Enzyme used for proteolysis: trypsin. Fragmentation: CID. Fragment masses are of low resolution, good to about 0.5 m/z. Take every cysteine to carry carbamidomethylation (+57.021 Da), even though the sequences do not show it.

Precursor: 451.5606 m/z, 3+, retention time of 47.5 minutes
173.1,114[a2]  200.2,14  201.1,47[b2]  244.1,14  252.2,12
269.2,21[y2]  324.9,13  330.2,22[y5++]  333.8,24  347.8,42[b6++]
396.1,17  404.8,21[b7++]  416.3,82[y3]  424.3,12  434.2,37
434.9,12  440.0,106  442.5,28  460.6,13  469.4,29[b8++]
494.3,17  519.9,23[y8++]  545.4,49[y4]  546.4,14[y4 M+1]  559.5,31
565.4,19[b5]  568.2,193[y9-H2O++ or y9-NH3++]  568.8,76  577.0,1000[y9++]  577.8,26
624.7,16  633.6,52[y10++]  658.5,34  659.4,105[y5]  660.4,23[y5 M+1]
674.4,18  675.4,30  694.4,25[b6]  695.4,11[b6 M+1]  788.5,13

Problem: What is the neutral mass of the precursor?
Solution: The m/z less the proton mass (1.00728), all multiplied by 3, is 1351.660 Da.

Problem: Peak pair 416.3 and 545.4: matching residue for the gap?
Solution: Gap 129.1: glutamate (E), residue mass 129.0.

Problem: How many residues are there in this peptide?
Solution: Number of residues: 11.

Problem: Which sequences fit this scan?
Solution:
  SLNHIENEFNK(+8.01) (prob. 0.99)

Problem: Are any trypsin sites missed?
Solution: No missed cleavages.

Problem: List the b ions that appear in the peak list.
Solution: b2, b5, b6, b7 and b8.

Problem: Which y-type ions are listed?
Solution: y2, y3, y4, y5, y8, y9 and y10.

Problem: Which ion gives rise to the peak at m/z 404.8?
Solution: The ion observed at m/z 404.8 is b7++. It represents the first 7 residues (SLNHIEN), charge 2+.